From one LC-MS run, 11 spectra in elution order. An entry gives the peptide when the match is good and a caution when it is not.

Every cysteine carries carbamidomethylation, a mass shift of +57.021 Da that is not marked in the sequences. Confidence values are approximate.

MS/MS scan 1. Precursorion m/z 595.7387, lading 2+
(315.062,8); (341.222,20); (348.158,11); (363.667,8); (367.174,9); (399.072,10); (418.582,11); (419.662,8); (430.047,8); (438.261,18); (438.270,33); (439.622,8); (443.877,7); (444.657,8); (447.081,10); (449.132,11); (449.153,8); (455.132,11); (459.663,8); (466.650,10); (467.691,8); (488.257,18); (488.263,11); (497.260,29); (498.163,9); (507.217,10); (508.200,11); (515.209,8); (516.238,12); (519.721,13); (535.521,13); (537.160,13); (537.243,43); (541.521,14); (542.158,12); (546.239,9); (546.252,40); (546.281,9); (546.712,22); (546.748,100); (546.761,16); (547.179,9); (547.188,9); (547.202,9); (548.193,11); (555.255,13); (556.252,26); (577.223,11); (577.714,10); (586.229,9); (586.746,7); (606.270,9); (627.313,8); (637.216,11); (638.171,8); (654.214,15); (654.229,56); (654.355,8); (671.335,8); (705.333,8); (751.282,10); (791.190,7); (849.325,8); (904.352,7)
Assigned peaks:
y5+: 537.24
b5+: 654.23
b7++ +SM[Oxidation]: 444.66
b5-H3PO4+: 556.25
p-H3PO4++: 546.75
Top hit: VYSS[Phospho]HSM[Oxidation]GAR [toss-up] / VYS[Phospho]SHSM[Oxidation]GAR [long shot]
Positional isomers that this scan does not fully resolve.
Precursor neutral mass: 1189.463 Da

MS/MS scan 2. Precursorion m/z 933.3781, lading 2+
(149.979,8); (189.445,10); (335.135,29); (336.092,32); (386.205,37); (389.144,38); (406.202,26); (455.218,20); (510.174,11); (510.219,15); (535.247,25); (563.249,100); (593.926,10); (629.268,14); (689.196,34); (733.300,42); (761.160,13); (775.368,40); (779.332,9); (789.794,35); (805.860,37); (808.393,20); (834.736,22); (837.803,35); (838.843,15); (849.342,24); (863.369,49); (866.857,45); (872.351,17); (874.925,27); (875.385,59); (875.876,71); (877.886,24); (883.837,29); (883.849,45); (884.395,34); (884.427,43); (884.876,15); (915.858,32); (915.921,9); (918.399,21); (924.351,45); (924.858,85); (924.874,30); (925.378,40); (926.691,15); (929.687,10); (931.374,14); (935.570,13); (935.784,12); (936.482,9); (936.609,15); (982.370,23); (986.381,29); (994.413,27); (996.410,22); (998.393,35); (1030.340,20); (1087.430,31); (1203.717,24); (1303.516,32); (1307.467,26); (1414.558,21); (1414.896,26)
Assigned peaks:
y7+: 872.35
y8+ +N: 986.38
y9+ +T: 1087.43
y11+ +TD: 1303.52
y15++: 883.84
b5+: 563.25
b7+ +TD: 779.33
b9+ +TN: 994.41
y3-H2O+: 386.21
y12-H2O+: 1414.56
y13-NH3++: 789.79
p-H3PO4++: 884.40
p-NH3++: 924.86
int(GNY): 335.14
Top hit: VGNYETDTNSS[Phospho]VDQEK [likely] / VGNYETDTNS[Phospho]SVDQEK [long shot]
Positional isomers that this scan does not fully resolve.
Taxon: Homo sapiens
Precursor neutral mass: 1864.742 Da

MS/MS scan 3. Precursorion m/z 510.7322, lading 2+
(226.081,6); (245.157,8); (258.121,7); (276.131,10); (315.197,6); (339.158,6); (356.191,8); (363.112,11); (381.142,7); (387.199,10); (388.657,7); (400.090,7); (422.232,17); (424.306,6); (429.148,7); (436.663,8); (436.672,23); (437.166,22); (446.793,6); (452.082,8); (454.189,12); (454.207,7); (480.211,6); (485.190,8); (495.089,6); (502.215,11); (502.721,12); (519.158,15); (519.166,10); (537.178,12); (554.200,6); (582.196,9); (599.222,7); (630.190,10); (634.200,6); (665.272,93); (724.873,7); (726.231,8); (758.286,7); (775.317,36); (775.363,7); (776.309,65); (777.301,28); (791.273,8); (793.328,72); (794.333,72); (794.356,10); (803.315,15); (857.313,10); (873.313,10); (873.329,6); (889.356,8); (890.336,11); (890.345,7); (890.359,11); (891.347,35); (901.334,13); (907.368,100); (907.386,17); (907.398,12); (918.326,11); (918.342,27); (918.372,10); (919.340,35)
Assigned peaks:
y4+: 665.27
y5+ +Q: 793.33
y6+ +N: 907.37
y6++: 454.19
b3+ +LNQ: 356.19
b4+ +Y[Phospho]: 599.22
y5-NH3+: 776.31
y5-NH3++: 388.66
y6-NH3+: 890.35
b4-NH3+: 582.20
b6-NH3+: 857.31
p-NH3++: 502.22
int(QY[Phospho]F): 519.17
p-NH3++ iso1: 502.72
y5+ iso1: 794.33
Top hit: LNQY[Phospho]FQK [near certain]
Intensity explained: 46%
Bonds covered: 4 of 6
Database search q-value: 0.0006
Taxon: Homo sapiens
Precursor neutral mass: 1019.450 Da
Residues the ladder does not order: F5-K7

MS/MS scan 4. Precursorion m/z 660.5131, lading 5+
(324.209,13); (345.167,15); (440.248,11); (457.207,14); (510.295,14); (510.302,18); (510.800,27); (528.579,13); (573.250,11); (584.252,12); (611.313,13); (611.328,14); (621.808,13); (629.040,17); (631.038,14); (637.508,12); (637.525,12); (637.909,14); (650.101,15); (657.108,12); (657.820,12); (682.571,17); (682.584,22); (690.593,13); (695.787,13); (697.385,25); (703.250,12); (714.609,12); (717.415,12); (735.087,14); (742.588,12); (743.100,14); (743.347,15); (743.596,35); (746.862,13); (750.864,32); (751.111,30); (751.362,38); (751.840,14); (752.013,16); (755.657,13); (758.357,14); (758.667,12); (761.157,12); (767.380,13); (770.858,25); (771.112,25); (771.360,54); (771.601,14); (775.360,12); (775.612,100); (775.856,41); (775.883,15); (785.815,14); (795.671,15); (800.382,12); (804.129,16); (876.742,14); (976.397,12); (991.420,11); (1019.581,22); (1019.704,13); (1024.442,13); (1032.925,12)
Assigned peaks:
y6+: 697.39
y9+ +PPK: 1019.58
y9++: 510.30
b5+: 573.25
b17++: 1032.93
p-NH3^5: 657.11
Top hit: SLENETLNKEEDCHS[Phospho]PTSKPPKPDQPLK [toss-up] / SLENETLNKEEDCHSPTS[Phospho]KPPKPDQPLK [long shot] / SLENET[Phospho]LNKEEDCHSPTSKPPKPDQPLK [long shot]
Positional isomers that this scan does not fully resolve.
Precursor neutral mass: 3297.529 Da

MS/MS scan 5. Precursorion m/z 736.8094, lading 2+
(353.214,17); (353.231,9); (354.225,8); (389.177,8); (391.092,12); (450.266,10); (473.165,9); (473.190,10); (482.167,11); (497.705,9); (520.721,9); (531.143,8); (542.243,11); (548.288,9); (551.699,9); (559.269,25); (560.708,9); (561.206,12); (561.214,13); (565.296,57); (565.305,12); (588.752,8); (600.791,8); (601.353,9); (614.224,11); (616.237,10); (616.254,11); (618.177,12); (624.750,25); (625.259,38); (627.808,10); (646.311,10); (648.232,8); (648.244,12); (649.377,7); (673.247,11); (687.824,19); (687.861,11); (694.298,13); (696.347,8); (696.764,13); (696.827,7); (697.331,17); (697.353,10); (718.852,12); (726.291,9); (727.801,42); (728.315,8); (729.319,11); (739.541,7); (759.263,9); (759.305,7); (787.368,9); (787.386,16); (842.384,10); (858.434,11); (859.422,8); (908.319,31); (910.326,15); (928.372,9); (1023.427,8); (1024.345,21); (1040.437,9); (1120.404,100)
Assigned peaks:
y4+: 648.24
y6+ +ME: 908.32
y8+ +PD: 1120.40
y8++: 560.71
y9++ +K: 624.75
b3+ +[Gln->pyro-Glu]-QIK: 353.21
b4+ +P: 450.27
b5+ +D: 565.30
b6+ +M: 696.35
y5-H2O+: 759.26
y8-H2O++: 551.70
y9-NH3++: 616.24
p-H3PO4++: 687.82
p-H2O++: 727.80
y8++ iso1: 561.21
Top hit: [Gln->pyro-Glu]-QIKPDMETY[Phospho]ER [near certain]
Intensity explained: 40%
Bonds covered: 6 of 10
Taxon: Homo sapiens
Precursor neutral mass: 1471.604 Da
Residues the ladder does not order: Q1-I2, T8-R11

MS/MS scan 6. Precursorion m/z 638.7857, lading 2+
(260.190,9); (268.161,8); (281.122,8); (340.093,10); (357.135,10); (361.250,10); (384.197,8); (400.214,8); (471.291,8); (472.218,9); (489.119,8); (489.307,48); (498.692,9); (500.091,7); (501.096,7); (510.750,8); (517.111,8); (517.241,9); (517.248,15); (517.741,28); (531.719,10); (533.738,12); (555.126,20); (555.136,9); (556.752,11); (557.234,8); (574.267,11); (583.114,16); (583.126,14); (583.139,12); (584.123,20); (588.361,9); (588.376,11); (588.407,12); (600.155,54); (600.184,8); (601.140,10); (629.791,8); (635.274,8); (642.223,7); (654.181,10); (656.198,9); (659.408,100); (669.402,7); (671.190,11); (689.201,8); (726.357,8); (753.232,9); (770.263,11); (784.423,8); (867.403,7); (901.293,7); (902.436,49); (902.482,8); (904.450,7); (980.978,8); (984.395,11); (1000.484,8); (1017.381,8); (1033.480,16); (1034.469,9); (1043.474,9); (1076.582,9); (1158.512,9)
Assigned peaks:
y3+ +TLK: 361.25
y4+ +Q: 489.31
y5+ +V: 588.38
y6+ +A: 659.41
y7+ +Y[Phospho]: 902.44
y8+ +M: 1033.48
y8++: 517.24
y9++ +N: 574.27
b5+: 689.20
b8+ +VQT: 1017.38
y4-H2O+: 471.29
b4-H2O+: 600.16
b4-NH3+: 601.14
b5-H2O+: 671.19
b6-H2O+: 770.26
p-H2O++: 629.79
int(NMY[Phospho]): 489.12
Top hit: ENMY[Phospho]AVQTLK [near certain]
Intensity explained: 45%
Bonds covered: 8 of 9
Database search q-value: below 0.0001
Taxon: Homo sapiens
Precursor neutral mass: 1275.557 Da
Residues the ladder does not order: L9-K10

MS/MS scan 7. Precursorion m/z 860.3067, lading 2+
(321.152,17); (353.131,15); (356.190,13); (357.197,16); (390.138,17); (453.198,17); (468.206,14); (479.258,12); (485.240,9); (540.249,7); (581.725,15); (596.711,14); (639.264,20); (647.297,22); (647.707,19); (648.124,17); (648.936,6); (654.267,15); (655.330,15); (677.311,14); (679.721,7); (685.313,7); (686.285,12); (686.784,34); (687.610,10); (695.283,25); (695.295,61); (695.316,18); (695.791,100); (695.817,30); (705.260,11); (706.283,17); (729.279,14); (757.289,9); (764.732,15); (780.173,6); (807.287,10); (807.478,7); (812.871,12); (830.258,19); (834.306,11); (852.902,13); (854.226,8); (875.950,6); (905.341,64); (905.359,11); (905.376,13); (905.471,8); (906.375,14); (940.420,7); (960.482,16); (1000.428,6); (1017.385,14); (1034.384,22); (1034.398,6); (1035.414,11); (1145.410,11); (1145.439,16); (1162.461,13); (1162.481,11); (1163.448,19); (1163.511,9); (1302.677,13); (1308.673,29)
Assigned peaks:
y2+ +Y[Phospho]K: 390.14
y4+ +EW: 705.26
y5+ +E: 834.31
y6+ +A: 905.34
y7-H2O+: 1034.38
Top hit: SLGENS[Phospho]M[Oxidation]AEEWY[Phospho]K [toss-up] / S[Phospho]LGENSM[Oxidation]AEEWY[Phospho]K [long shot]
Positional isomers that this scan does not fully resolve.
Taxon: Homo sapiens
Precursor neutral mass: 1718.599 Da

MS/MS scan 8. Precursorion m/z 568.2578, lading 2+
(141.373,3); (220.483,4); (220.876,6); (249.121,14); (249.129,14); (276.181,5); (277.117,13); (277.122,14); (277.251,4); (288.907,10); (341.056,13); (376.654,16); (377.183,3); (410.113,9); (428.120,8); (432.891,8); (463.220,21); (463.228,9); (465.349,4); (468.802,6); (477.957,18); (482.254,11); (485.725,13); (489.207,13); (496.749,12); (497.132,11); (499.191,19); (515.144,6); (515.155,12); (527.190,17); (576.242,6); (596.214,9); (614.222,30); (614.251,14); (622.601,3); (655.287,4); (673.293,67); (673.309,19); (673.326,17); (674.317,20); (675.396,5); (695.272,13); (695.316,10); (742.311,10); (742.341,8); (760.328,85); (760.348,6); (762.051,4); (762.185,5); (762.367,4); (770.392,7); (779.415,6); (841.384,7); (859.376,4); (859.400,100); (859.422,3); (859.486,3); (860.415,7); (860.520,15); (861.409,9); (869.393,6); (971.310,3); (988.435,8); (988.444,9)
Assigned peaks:
y3+ +Y[Phospho]VK: 489.21
y4+ +S: 576.24
y5+ +P: 673.29
y6+ +S: 760.33
y7+ +V: 859.40
y8+ +E: 988.44
b2+ +FE: 277.12
b4+ +VS: 463.22
y5-H2O+: 655.29
y6-H2O+: 742.31
y7-H2O+: 841.38
a2+: 249.12
int(PSY[Phospho]-H2O): 410.11
int(PSY[Phospho]): 428.12
int(SPSY[Phospho]): 515.16
int(PSY[Phospho]V): 527.19
Top hit: FEVSPSY[Phospho]VK [near certain]
Intensity explained: 47%
Bonds covered: 6 of 8
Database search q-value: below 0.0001
Taxon: Homo sapiens
Precursor neutral mass: 1134.501 Da
Residues the ladder does not order: Y7-K9

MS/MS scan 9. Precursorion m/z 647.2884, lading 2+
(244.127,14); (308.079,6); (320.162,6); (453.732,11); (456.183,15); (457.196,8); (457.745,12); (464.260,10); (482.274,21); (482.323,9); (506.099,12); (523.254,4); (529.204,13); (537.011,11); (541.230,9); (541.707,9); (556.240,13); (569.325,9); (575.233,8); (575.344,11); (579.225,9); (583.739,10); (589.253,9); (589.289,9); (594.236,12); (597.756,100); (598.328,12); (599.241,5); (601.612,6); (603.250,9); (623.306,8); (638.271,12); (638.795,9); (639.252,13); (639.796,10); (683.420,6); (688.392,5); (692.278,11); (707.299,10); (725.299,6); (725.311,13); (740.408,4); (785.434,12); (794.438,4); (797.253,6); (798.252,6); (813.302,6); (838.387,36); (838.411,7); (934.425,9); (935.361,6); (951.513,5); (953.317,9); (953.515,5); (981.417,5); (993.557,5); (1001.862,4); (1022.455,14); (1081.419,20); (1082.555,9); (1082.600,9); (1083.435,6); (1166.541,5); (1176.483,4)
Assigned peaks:
y4+: 482.27
y5+ +Y[Phospho]: 725.30
y6+ +L: 838.39
y7+ +Y[Phospho]: 1081.42
y8++ +L: 597.76
y4-H2O+: 464.26
y5-H2O+: 707.30
y8-H2O+: 1176.48
Top hit: VLY[Phospho]LY[Phospho]PTHK [near certain]
Intensity explained: 30%
Bonds covered: 5 of 8
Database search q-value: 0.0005
Taxon: Homo sapiens
Precursor neutral mass: 1292.562 Da
Residues the ladder does not order: P6-K9

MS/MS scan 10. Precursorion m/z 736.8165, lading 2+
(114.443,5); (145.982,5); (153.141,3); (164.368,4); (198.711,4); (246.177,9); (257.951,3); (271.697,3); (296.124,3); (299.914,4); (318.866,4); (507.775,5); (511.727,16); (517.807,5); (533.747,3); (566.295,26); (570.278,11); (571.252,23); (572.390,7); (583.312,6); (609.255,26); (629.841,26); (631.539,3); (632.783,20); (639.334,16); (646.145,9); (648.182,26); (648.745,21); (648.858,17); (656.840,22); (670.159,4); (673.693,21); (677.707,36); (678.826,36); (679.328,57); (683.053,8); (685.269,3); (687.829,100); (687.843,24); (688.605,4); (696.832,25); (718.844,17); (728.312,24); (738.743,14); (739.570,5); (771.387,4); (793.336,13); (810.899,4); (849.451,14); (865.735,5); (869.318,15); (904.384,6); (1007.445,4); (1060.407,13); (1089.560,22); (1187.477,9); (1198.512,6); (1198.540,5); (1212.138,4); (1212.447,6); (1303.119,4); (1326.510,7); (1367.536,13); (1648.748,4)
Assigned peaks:
y2+ +VK: 246.18
y9+: 1187.48
b5+: 583.31
b10+: 1326.51
b5-NH3+: 566.30
p-H3PO4++: 687.83
p-NH3++: 728.31
Top hit: REPTVS[Phospho]SFY[Phospho]VK [toss-up] / REPTVSS[Phospho]FY[Phospho]VK [long shot]
Positional isomers that this scan does not fully resolve.
Taxon: Homo sapiens
Precursor neutral mass: 1471.618 Da

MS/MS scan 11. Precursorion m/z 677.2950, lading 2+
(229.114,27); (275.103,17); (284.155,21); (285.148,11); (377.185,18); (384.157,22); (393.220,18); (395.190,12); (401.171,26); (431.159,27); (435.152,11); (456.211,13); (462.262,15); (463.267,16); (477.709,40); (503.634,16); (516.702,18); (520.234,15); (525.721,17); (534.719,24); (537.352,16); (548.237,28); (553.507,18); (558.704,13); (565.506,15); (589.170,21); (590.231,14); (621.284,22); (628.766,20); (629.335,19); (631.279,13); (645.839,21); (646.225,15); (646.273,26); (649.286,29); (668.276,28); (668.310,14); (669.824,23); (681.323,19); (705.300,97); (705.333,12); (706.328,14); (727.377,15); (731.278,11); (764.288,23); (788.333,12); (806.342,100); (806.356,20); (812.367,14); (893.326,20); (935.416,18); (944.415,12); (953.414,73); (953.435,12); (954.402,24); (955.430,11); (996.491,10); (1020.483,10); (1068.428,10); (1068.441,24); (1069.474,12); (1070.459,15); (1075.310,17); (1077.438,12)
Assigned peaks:
y4+: 462.26
y5+ +Y[Phospho]: 705.30
y6+ +T: 806.34
y7+ +F: 953.41
y8+ +D: 1068.44
y8++: 534.72
b4+: 401.17
b5+ +F: 548.24
b6+ +T: 649.29
y6-H2O+: 788.33
y7-H2O+: 935.42
y8-H2O++: 525.72
b6-H2O+: 631.28
a6+: 621.28
p-H2O++: 668.28
Top hit: GDLDFTY[Phospho]VTSR [near certain]
Intensity explained: 39%
Bonds covered: 5 of 10
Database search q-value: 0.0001
Taxon: Homo sapiens
Precursor neutral mass: 1352.575 Da
Residues the ladder does not order: G1-L3, V8-R11

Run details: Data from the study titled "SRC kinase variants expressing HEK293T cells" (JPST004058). The sample derives from Homo sapiens. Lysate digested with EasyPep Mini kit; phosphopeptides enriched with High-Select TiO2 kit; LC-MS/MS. Recorded for this sample: strain: HEK293T; material: cell lysate; extract: TiO2 phosphopeptide enrichment. Digest: trypsin.